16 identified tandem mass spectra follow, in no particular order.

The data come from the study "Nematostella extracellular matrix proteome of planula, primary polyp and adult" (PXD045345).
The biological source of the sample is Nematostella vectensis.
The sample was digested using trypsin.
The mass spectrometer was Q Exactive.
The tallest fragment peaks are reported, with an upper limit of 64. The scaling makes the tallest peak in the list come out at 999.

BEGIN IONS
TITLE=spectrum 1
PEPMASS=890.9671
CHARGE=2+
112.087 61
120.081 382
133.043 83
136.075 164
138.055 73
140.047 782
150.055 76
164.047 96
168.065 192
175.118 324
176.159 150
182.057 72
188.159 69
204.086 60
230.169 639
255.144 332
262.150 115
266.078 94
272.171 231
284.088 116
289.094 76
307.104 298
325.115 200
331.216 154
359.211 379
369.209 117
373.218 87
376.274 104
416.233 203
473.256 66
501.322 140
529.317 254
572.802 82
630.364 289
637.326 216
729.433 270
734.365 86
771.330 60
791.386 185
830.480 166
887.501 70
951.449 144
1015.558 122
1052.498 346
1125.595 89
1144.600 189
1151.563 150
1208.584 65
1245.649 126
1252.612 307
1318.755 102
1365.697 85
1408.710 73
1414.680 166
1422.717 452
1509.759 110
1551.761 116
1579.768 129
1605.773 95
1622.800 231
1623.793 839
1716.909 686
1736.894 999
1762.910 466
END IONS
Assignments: {"y1": 175.12, "y2": 272.17, "y3": 373.22, "y5": 637.33, "y8": 951.45, "y9": 1052.50, "y10": 1151.56, "y11": 1252.61, "y12": 1365.70, "y13": 1422.72, "b1": 359.21, "b2": 416.23, "b3": 529.32, "b4": 630.36, "b5": 729.43, "b6": 830.48, "b7": 887.50, "b8": 1015.56, "b9": 1144.60, "b10": 1245.65, "b11": 1408.71, "b12": 1509.76, "y2-NH3": 255.14, "a1": 331.22, "a3": 501.32, "imm. R-NH3": 112.09, "imm. Y": 136.08, "tag ion": 230.17}
Top hit: [TMT6plex]-EGLTVTGQETYTPR (99%)
Modified residues: a TMT 6/10/11-plex tag on the N-terminus
Chemical formula: C74[13C]4H126N19[15N]O27
Calculated monoisotopic mass: 1779.9206 Da
Matched intensity: 44%

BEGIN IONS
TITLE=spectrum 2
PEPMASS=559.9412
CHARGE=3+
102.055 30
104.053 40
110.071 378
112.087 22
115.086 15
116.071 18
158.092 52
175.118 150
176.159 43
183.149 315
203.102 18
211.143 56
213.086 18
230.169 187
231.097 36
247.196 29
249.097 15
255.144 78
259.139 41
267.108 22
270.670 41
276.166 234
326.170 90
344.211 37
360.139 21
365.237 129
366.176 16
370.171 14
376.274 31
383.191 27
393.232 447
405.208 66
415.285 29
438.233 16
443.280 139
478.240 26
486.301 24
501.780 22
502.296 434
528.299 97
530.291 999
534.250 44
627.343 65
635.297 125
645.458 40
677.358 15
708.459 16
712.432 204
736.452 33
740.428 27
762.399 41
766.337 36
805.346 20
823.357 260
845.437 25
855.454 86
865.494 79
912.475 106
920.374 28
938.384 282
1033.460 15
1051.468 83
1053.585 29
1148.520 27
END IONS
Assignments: {"y1": 175.12, "y2": 276.17, "y3": 405.21, "y4": 534.25, "y5": 635.30, "y6": 766.34, "y7": 823.36, "y8": 938.38, "y9": 1051.47, "y10": 1148.52, "b1": 393.23, "b2": 530.29, "b3": 627.34, "b4": 740.43, "b5": 855.45, "b6": 912.48, "y1-NH3": 158.09, "y2-NH3": 259.14, "y7-H2O": 805.35, "y8-H2O": 920.37, "y9-H2O": 1033.46, "a1": 365.24, "a2": 502.30, "a4": 712.43, "int. PL-CO": 183.15, "int. TE-CO": 203.10, "int. PL": 211.14, "int. TE-H2O": 213.09, "int. TE": 231.10, "int. PLD": 326.17, "int. TEE": 360.14, "int. PLDG": 383.19, "imm. E": 102.06, "imm. M": 104.05, "imm. H": 110.07, "imm. R-NH3": 112.09, "tag ion": 230.17}
Top hit: [TMT6plex]-YHPLDGMTEETR (99%)
Modified residues: a TMT 6/10/11-plex tag on the N-terminus
Chemical formula: C69[13C]4H113N18[15N]O24S
Calculated monoisotopic mass: 1676.8031 Da
Matched intensity: 84%

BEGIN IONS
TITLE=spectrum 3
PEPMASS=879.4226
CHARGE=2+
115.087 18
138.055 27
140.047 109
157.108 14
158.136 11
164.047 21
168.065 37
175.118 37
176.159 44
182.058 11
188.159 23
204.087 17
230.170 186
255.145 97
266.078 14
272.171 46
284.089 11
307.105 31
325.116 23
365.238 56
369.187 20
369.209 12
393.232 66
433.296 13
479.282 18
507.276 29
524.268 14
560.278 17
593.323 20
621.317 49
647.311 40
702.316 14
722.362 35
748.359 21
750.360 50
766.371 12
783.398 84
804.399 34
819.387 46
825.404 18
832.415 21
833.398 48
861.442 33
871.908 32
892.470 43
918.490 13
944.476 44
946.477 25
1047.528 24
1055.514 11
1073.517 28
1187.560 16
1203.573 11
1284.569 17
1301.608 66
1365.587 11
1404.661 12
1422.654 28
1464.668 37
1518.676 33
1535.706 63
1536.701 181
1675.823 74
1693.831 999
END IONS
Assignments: {"y1": 175.12, "y2": 272.17, "y5": 560.28, "y6": 647.31, "y7": 748.36, "y8": 861.44, "b1": 393.23, "b2": 507.28, "b3": 621.32, "b4": 750.36, "y1-H2O": 157.11, "y2-NH3": 255.15, "y3-NH3": 369.19, "y9-CH4SO": 944.48, "y10-CH4SO": 1073.52, "y11-CH4SO": 1187.56, "y12-CH4SO": 1301.61, "b5-CH4SO": 833.40, "b6-CH4SO": 946.48, "b7-CH4SO": 1047.53, "a1": 365.24, "a2": 479.28, "a3": 593.32, "a4": 722.36, "tag ion": 230.17}
Top hit: [TMT6plex]-YNNEM[Oxidation]ITSSSNPR (99%)
Modified residues: a TMT 6/10/11-plex tag on the N-terminus and oxidation on M5
Chemical formula: C69[13C]4H117N20[15N]O27S
Calculated monoisotopic mass: 1756.8253 Da
Matched intensity: 33%

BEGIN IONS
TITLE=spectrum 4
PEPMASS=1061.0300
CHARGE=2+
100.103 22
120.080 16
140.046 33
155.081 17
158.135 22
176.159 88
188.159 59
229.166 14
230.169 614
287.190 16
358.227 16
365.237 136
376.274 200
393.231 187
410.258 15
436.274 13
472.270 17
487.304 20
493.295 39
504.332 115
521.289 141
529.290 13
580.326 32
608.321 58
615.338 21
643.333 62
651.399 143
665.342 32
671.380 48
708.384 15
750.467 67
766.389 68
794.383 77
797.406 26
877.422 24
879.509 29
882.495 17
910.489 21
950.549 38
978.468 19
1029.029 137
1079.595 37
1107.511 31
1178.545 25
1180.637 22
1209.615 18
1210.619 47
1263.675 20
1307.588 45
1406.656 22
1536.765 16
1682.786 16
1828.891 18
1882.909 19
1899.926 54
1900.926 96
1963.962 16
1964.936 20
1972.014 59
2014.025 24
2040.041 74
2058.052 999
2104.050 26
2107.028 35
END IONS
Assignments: {"y1": 376.27, "y2": 504.33, "y3": 651.40, "y4": 750.47, "y5": 879.51, "y6": 950.55, "y7": 1079.60, "y8": 1180.64, "b1": 393.23, "b2": 521.29, "b3": 608.32, "b4": 665.34, "b5": 794.38, "y2-NH3": 487.30, "y9-CH4SO": 1263.68, "y12-CH4SO": 1536.77, "b6-CH4SO": 877.42, "b7-CH4SO": 978.47, "b8-CH4SO": 1107.51, "b9-CH4SO": 1178.55, "b10-CH4SO": 1307.59, "b11-CH4SO": 1406.66, "a1": 365.24, "a2": 493.30, "a3": 580.33, "a5": 766.39, "precursor-CH4SO 2+": 1029.03, "imm. F": 120.08, "tag ion": 230.17}
Top hit: [TMT6plex]-YQSGEM[Oxidation]TEAEVFQK[TMT6plex] (99%)
Modified residues: a TMT 6/10/11-plex tag on the N-terminus, oxidation on M6 and a TMT 6/10/11-plex tag on K14
Chemical formula: C87[13C]8H147N19[15N]2O31S
Calculated monoisotopic mass: 2120.0502 Da
Matched intensity: 54%

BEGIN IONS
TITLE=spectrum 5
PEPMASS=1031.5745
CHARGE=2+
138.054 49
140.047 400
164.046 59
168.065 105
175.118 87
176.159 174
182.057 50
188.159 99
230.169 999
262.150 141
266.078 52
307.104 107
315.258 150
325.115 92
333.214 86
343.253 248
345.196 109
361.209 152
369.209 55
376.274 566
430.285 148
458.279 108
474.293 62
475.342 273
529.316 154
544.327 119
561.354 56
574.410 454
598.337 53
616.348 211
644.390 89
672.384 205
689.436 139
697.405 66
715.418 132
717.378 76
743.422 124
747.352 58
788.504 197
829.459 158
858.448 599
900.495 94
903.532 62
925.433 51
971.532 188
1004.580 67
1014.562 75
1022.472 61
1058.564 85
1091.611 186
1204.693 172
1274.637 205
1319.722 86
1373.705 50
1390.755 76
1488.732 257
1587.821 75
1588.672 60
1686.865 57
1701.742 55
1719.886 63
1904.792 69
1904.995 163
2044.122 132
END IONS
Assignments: {"y1": 376.27, "y2": 475.34, "y3": 574.41, "y4": 689.44, "y5": 788.50, "y6": 903.53, "y7": 1004.58, "y8": 1091.61, "y9": 1204.69, "y10": 1319.72, "y11": 1390.76, "y14": 1719.89, "b1": 343.25, "b2": 430.29, "b3": 544.33, "b4": 672.38, "b5": 743.42, "b6": 858.45, "b7": 971.53, "b8": 1058.56, "b10": 1274.64, "b11": 1373.71, "b12": 1488.73, "b14": 1686.87, "a1": 315.26, "a4": 644.39, "tag ion": 230.17}
Top hit: [TMT6plex]-LSNQADISTDVDVVK[TMT6plex] (99%)
Modified residues: a TMT 6/10/11-plex tag on the N-terminus and a TMT 6/10/11-plex tag on K15
Chemical formula: C83[13C]8H154N20[15N]2O31
Calculated monoisotopic mass: 2061.1359 Da
Matched intensity: 61%

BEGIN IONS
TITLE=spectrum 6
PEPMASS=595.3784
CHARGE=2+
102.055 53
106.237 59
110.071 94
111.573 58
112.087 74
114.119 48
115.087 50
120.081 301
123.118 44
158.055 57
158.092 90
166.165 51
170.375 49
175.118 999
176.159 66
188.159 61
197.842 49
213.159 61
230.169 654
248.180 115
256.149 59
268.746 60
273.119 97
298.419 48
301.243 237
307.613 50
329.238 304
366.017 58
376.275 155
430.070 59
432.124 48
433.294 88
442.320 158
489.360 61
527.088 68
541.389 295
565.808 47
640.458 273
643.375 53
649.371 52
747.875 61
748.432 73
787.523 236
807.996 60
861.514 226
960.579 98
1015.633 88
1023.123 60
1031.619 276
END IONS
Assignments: {"y1": 175.12, "y6": 748.43, "y7": 861.51, "b1": 329.24, "b2": 442.32, "b3": 541.39, "b4": 640.46, "b5": 787.52, "b7": 1015.63, "y1-NH3": 158.09, "y2-NH3": 273.12, "a1": 301.24, "int. LV": 213.16, "imm. R-NH3": 112.09, "imm. F": 120.08, "tag ion": 230.17}
Top hit: [TMT6plex]-VLVVFIDR (99%)
Modified residues: a TMT 6/10/11-plex tag on the N-terminus
Chemical formula: C54[13C]4H97N12[15N]O13
Calculated monoisotopic mass: 1188.7433 Da
Matched intensity: 64%

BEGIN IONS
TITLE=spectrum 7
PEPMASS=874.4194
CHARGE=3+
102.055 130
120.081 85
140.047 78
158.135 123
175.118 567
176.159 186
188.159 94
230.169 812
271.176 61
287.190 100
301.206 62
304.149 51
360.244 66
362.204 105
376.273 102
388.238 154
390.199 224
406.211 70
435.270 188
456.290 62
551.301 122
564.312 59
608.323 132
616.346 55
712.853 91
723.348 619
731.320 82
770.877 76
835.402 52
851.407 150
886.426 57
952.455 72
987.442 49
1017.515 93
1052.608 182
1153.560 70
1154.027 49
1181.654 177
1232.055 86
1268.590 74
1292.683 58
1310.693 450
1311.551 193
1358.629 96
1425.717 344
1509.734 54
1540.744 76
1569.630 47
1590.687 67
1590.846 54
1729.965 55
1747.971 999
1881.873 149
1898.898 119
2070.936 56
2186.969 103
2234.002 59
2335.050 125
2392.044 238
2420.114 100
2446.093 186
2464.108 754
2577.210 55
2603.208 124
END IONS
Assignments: {"y1": 175.12, "y3": 435.27, "y4": 564.31, "y6": 1052.61, "y7": 1181.65, "y8": 1310.69, "y9": 1425.72, "y10": 1540.74, "y10 2+": 770.88, "y11 2+": 835.40, "y13": 1898.90, "y15": 2070.94, "y16": 2234.00, "y17": 2335.05, "b1": 287.19, "b2": 388.24, "b3": 551.30, "b4": 608.32, "b5": 723.35, "b6": 851.41, "b7": 952.46, "b10": 1311.55, "b12": 1569.63, "b15": 2186.97, "y2-NH3": 271.18, "y8-H2O": 1292.68, "y13-NH3": 1881.87, "a2": 360.24, "int. EFL": 390.20, "imm. E": 102.06, "imm. F": 120.08, "tag ion": 230.17}
Top hit: [TMT6plex]-GTYGDQTEDDEEMK[TMT6plex]EFLR (99%)
Modified residues: a TMT 6/10/11-plex tag on the N-terminus and a TMT 6/10/11-plex tag on K14
Chemical formula: C106[13C]8H175N25[15N]2O41S
Calculated monoisotopic mass: 2620.2369 Da
Matched intensity: 57%

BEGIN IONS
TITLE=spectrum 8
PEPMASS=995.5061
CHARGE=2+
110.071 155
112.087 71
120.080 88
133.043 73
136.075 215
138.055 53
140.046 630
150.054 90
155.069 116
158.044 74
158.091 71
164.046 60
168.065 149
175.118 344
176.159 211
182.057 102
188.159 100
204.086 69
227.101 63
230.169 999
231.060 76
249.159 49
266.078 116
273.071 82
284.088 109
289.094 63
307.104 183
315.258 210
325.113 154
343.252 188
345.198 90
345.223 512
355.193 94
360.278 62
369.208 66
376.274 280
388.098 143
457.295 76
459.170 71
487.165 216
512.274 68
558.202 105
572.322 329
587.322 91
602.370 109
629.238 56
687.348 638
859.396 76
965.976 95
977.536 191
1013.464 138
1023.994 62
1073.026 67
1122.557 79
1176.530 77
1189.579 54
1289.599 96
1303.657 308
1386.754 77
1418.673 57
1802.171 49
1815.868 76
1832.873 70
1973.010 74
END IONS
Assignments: {"y1": 175.12, "y3": 345.22, "y8": 977.54, "y11": 1303.66, "y12": 1418.67, "b1": 343.25, "b2": 457.30, "b3": 572.32, "b4": 687.35, "b7": 1013.46, "b8": 1176.53, "y1-NH3": 158.09, "y10-NH3": 1189.58, "a1": 315.26, "imm. R-NH3": 112.09, "imm. Y": 136.08, "tag ion": 230.17}
Top hit: [TMT6plex]-INDDPNDYLQIDLGR (99%)
Modified residues: a TMT 6/10/11-plex tag on the N-terminus
Chemical formula: C83[13C]4H137N22[15N]O30
Calculated monoisotopic mass: 1989.0006 Da
Matched intensity: 47%

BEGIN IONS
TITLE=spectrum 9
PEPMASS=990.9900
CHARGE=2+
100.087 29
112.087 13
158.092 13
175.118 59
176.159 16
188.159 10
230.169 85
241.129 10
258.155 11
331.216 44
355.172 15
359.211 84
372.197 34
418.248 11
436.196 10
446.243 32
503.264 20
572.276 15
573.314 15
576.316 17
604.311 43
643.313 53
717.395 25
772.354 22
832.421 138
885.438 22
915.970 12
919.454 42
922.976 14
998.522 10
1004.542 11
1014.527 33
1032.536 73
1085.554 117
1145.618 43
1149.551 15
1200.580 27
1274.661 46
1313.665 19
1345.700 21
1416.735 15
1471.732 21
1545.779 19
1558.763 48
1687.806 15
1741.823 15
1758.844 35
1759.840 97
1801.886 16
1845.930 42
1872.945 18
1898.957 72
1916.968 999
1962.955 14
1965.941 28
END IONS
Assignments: {"y1": 175.12, "y3": 436.20, "y10": 1149.55, "b1": 359.21, "b2": 446.24, "b3": 503.26, "b4": 604.31, "b5": 717.40, "b6": 832.42, "b7": 919.45, "b8": 1032.54, "b9": 1145.62, "b10": 1274.66, "b11": 1345.70, "b12": 1416.74, "b13": 1545.78, "y1-NH3": 158.09, "y2-CH4SO": 258.16, "y3-CH4SO": 372.20, "y5-CH4SO": 572.28, "y6-CH4SO": 643.31, "y7-CH4SO": 772.35, "y8-CH4SO": 885.44, "y9-CH4SO": 998.52, "y10-CH4SO": 1085.55, "y11-CH4SO": 1200.58, "y12-CH4SO": 1313.67, "y14-CH4SO": 1471.73, "y15-CH4SO": 1558.76, "b8-H2O": 1014.53, "a1": 331.22, "a2": 418.25, "a4": 576.32, "a8": 1004.54, "imm. R-NH3": 112.09, "tag ion": 230.17}
Top hit: [TMT6plex]-ESGTLDSLIEAAENM[Oxidation]R (99%)
Modified residues: a TMT 6/10/11-plex tag on the N-terminus and oxidation on M15
Chemical formula: C78[13C]4H138N21[15N]O32S
Calculated monoisotopic mass: 1979.9673 Da
Matched intensity: 47%

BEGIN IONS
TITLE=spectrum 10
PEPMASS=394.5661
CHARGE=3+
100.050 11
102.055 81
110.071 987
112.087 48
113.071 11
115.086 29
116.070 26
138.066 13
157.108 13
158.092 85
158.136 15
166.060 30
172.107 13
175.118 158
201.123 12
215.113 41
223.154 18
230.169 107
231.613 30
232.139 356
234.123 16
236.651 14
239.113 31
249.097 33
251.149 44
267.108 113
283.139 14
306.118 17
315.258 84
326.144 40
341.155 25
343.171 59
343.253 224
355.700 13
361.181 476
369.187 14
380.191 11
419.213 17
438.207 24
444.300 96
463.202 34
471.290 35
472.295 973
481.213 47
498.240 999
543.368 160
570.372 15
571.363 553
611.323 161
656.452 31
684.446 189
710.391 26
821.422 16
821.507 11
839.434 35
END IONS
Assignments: {"y1": 175.12, "y2": 232.14, "y3": 361.18, "y4": 498.24, "y5": 611.32, "y6": 710.39, "y6 2+": 355.70, "y7": 839.43, "b1": 343.25, "b2": 472.30, "b3": 571.36, "b4": 684.45, "b5": 821.51, "y1-H2O": 157.11, "y1-NH3": 158.09, "y2-NH3": 215.11, "y3-H2O": 343.17, "y4-NH3": 481.21, "y7-H2O": 821.42, "a1": 315.26, "a2": 444.30, "a3": 543.37, "a4": 656.45, "int. LH-CO": 223.15, "int. HE-CO": 239.11, "int. HE-H2O": 249.10, "int. LH": 251.15, "int. HE": 267.11, "int. LHE": 380.19, "imm. E": 102.06, "imm. H": 110.07, "imm. R-NH3": 112.09, "tag ion": 230.17}
Top hit: [TMT6plex]-IEVLHEGR (99%)
Modified residues: a TMT 6/10/11-plex tag on the N-terminus
Chemical formula: C49[13C]4H89N14[15N]O15
Calculated monoisotopic mass: 1180.6767 Da
Matched intensity: 93%

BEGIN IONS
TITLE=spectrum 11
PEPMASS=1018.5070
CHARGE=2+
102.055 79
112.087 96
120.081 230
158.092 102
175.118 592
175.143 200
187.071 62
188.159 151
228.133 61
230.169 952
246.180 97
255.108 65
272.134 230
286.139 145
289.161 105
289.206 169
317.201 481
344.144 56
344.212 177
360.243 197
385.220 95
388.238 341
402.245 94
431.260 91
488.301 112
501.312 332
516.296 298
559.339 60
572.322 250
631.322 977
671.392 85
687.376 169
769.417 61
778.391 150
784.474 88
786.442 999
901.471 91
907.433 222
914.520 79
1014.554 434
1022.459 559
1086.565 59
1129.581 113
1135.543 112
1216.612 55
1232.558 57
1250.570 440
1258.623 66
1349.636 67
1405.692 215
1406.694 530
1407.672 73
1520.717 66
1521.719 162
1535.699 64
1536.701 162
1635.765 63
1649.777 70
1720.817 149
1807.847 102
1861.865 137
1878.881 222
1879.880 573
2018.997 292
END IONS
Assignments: {"y1": 175.12, "y2": 289.16, "y3": 402.25, "y4": 501.31, "y6": 687.38, "y7": 786.44, "y8": 901.47, "y9": 1014.55, "y10": 1129.58, "y11": 1258.62, "y12": 1405.69, "y13": 1520.72, "b1": 317.20, "b2": 388.24, "b3": 516.30, "b4": 631.32, "b5": 778.39, "b6": 907.43, "b7": 1022.46, "b8": 1135.54, "b9": 1250.57, "b10": 1349.64, "b12": 1535.70, "y1-NH3": 158.09, "y2-NH3": 272.13, "y3-NH3": 385.22, "y7-NH3": 769.42, "b9-H2O": 1232.56, "a1": 289.21, "a2": 360.24, "a3": 488.30, "int. GE": 187.07, "int. LN": 228.13, "int. VGE": 286.14, "int. DLD": 344.14, "imm. E": 102.06, "imm. R-NH3": 112.09, "imm. F": 120.08, "tag ion": 230.17}
Top hit: [TMT6plex]-SAQDFEDLDVGEVLNR (99%)
Modified residues: a TMT 6/10/11-plex tag on the N-terminus
Chemical formula: C84[13C]4H139N22[15N]O32
Calculated monoisotopic mass: 2035.0061 Da
Matched intensity: 71%

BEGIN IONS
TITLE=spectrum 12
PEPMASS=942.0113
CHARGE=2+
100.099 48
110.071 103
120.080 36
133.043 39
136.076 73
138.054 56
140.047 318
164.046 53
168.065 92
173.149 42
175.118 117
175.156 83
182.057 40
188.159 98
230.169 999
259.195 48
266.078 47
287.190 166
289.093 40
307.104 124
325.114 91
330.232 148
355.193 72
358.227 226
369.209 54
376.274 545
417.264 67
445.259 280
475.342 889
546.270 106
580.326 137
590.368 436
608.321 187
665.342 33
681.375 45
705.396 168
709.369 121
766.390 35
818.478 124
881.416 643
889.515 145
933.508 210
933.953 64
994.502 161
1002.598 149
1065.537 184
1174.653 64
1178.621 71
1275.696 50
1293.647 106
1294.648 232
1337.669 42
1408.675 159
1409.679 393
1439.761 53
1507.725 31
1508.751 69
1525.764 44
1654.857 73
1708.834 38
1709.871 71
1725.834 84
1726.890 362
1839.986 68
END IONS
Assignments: {"y1": 376.27, "y2": 475.34, "y3": 590.37, "y4": 705.40, "y5": 818.48, "y6": 889.52, "y7": 1002.60, "y9": 1174.65, "y10": 1275.70, "b1": 287.19, "b2": 358.23, "b3": 445.26, "b4": 608.32, "b5": 709.37, "b6": 766.39, "b7": 881.42, "b8": 994.50, "b9": 1065.54, "b10": 1178.62, "b11": 1293.65, "b12": 1408.68, "y12-NH3": 1508.75, "a1": 259.20, "a2": 330.23, "a3": 417.26, "a4": 580.33, "a5": 681.38, "imm. Y": 136.08, "tag ion": 230.17}
Top hit: [TMT6plex]-GASYTGDIAIDDVK[TMT6plex] (99%)
Modified residues: a TMT 6/10/11-plex tag on the N-terminus and a TMT 6/10/11-plex tag on K14
Chemical formula: C77[13C]8H137N17[15N]2O28
Calculated monoisotopic mass: 1882.0090 Da
Matched intensity: 65%

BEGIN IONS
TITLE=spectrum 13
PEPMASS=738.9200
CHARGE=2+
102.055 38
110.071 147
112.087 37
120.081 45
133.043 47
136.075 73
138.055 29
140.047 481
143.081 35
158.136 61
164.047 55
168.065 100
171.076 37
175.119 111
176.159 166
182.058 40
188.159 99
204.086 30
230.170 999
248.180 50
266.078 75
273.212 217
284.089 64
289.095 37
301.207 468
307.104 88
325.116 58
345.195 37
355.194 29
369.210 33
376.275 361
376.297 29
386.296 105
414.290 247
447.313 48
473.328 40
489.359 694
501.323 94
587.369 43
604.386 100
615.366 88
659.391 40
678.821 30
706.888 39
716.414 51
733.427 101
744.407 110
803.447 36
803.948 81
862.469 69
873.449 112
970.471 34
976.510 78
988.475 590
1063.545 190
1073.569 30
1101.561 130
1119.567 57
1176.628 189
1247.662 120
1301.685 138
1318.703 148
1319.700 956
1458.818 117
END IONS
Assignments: {"y1": 376.28, "y2": 489.36, "y3": 604.39, "y4": 733.43, "y5": 862.47, "y6": 976.51, "y7": 1063.55, "y8": 1176.63, "b1": 301.21, "b2": 414.29, "b3": 501.32, "b4": 615.37, "b5": 744.41, "b6": 873.45, "b7": 988.48, "b8": 1101.56, "b7-H2O": 970.47, "a1": 273.21, "a2": 386.30, "a3": 473.33, "a4": 587.37, "a5": 716.41, "a8": 1073.57, "imm. E": 102.06, "tag ion": 230.17}
Top hit: [TMT6plex]-ALSNEEDLK[TMT6plex] (99%)
Modified residues: a TMT 6/10/11-plex tag on the N-terminus and a TMT 6/10/11-plex tag on K9
Chemical formula: C58[13C]8H111N13[15N]2O22
Calculated monoisotopic mass: 1475.8237 Da
Matched intensity: 57%

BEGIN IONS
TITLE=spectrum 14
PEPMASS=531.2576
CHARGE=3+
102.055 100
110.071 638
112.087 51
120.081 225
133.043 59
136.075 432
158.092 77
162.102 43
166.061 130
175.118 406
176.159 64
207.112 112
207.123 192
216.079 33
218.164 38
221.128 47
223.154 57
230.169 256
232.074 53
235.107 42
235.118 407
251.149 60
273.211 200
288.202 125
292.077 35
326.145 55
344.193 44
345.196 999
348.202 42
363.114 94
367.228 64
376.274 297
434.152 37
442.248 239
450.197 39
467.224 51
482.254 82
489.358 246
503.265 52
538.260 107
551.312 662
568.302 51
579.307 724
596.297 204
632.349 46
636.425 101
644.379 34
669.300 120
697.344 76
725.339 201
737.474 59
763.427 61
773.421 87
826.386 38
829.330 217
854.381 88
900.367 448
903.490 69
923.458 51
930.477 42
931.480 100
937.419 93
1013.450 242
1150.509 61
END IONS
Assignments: {"y1": 175.12, "y3": 467.22, "y4": 538.26, "y5": 669.30, "y6": 829.33, "y7": 900.37, "y8": 1013.45, "y9": 1150.51, "b1": 345.20, "b2": 442.25, "b3": 579.31, "b5": 763.43, "b6": 923.46, "y1-NH3": 158.09, "y3-NH3": 450.20, "y5-H2O 2+": 326.15, "a3": 551.31, "int. AY-CO": 207.11, "int. PH-CO": 207.12, "int. HL-CO": 223.15, "int. AC[Carbamidomethyl]": 232.07, "int. AY": 235.11, "int. PH": 235.12, "int. HL": 251.15, "int. C[Carbamidomethyl]M": 292.08, "int. PHL": 348.20, "int. AC[Carbamidomethyl]M": 363.11, "int. AC[Carbamidomethyl]MA": 434.15, "imm. E": 102.06, "imm. H": 110.07, "imm. R-NH3": 112.09, "imm. C(cam)": 133.04, "imm. Y": 136.08, "tag ion": 230.17}
Top hit: [TMT6plex]-DPHLAC[Carbamidomethyl]MAYER (99%)
Modified residues: a TMT 6/10/11-plex tag on the N-terminus and carbamidomethylation on C6
Chemical formula: C65[13C]4H107N18[15N]O20S2
Calculated monoisotopic mass: 1590.7486 Da
Matched intensity: 71%

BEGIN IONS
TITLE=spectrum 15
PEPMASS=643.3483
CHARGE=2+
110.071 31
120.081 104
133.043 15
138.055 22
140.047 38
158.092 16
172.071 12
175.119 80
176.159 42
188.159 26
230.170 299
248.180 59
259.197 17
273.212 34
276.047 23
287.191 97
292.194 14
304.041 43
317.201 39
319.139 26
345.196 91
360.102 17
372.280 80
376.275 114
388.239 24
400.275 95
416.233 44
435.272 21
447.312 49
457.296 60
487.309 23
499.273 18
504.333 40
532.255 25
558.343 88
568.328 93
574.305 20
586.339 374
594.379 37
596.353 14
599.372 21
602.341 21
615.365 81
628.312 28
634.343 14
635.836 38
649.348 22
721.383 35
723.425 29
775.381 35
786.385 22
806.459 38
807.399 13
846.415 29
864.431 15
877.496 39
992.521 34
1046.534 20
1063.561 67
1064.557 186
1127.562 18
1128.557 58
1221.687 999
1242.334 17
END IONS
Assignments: {"y1": 376.28, "y2": 447.31, "y3": 594.38, "y4": 723.43, "b1": 345.20, "b2": 416.23, "y5-CH4SO": 806.46, "y6-CH4SO": 877.50, "b3-CH4SO": 499.27, "b4-CH4SO": 628.31, "b5-CH4SO": 775.38, "b6-CH4SO": 846.42, "a1": 317.20, "a2": 388.24, "precursor-H2O 2+": 634.34, "imm. F": 120.08, "tag ion": 230.17}
Top hit: [TMT6plex]-DAM[Oxidation]EFAK[TMT6plex] (90%)
Modified residues: a TMT 6/10/11-plex tag on the N-terminus, oxidation on M3 and a TMT 6/10/11-plex tag on K7
Chemical formula: C51[13C]8H94N10[15N]2O17S
Calculated monoisotopic mass: 1284.6790 Da
Matched intensity: 24%

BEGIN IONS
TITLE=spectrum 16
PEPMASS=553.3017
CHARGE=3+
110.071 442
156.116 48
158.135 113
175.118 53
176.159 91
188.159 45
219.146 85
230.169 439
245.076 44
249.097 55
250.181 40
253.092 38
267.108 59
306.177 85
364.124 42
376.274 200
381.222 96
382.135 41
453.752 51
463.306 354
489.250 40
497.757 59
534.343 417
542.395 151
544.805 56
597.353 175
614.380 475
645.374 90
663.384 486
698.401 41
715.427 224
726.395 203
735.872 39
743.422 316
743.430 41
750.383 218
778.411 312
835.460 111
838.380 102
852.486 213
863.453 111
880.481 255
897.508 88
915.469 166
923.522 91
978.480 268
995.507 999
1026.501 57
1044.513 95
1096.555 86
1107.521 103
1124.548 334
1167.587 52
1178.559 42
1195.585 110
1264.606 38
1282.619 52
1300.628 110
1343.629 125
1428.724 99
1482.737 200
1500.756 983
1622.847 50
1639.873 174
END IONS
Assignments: {"y1": 376.27, "y2": 463.31, "y3": 534.34, "y4": 663.38, "y5": 778.41, "y6": 915.47, "y7": 1044.51, "b2 2+": 250.18, "b3": 614.38, "b4": 743.42, "b5": 880.48, "b6": 995.51, "b7": 1124.55, "b8": 1195.59, "b9": 1282.62, "y4-H2O": 645.37, "y7-H2O": 1026.50, "b3-NH3": 597.35, "b4-NH3": 726.40, "b5-NH3": 863.45, "b6-NH3": 978.48, "b6-H2O 2+": 489.25, "b7-NH3": 1107.52, "b8-NH3": 1178.56, "b9-H2O": 1264.61, "a4": 715.43, "a5": 852.49, "a7": 1096.56, "a8": 1167.59, "int. DE": 245.08, "int. EH-H2O": 249.10, "int. HD": 253.09, "int. EH": 267.11, "int. DEH-H2O": 364.12, "int. DEH": 382.14, "imm. H": 110.07, "tag ion": 230.17}
Top hit: [TMT6plex]-LRDEHDEASK[TMT6plex] (99%)
Modified residues: a TMT 6/10/11-plex tag on the N-terminus and a TMT 6/10/11-plex tag on K10
Chemical formula: C64[13C]8H118N18[15N]2O24
Calculated monoisotopic mass: 1656.8837 Da
Matched intensity: 69%